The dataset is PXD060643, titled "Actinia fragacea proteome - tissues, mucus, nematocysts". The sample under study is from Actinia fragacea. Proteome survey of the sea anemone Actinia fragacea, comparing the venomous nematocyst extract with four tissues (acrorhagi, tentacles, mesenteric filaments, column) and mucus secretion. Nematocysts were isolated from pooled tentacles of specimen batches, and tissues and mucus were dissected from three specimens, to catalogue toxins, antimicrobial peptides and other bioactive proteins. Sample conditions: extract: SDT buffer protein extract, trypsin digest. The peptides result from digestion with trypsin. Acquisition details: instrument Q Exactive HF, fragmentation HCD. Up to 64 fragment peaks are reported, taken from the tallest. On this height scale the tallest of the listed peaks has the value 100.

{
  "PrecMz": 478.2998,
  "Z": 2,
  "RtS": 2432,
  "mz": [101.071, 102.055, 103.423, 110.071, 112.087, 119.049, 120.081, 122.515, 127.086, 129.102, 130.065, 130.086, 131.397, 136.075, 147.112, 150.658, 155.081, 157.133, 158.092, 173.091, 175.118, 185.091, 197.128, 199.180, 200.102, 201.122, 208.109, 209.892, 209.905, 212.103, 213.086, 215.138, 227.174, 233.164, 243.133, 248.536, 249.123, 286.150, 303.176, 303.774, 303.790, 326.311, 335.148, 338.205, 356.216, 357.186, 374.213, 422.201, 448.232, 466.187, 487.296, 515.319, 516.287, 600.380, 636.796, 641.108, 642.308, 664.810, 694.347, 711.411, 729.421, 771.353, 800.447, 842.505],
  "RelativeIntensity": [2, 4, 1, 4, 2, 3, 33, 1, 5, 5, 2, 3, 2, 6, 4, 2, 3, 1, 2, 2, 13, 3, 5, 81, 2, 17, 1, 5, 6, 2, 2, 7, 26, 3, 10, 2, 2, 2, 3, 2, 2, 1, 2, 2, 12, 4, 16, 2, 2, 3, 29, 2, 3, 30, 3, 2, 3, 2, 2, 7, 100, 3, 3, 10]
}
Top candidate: LIEIIAQR
Posterior probability: 99%
Error: -1.2 ppm; Matched intensity: 69%; Backbone bonds with an ion: 7 of 7; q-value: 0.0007; Order not fixed by the main ion series: none
Labelled peaks:
Imm-Q	101.071
Imm-E	102.055
Imm-R-NH3	112.087
y1-NH3	158.092
y1	175.118
a2	199.180
internal-AQ	200.102
internal-IE-CO	215.138
b2	227.174
internal-IE	243.133
y2-NH3	286.150
y2	303.176
b3-H2O	338.205
b3	356.216
y3-NH3	357.186
y3	374.213
y4	487.296
y5	600.380
y6-H2O	711.411
y6	729.421
y7	842.505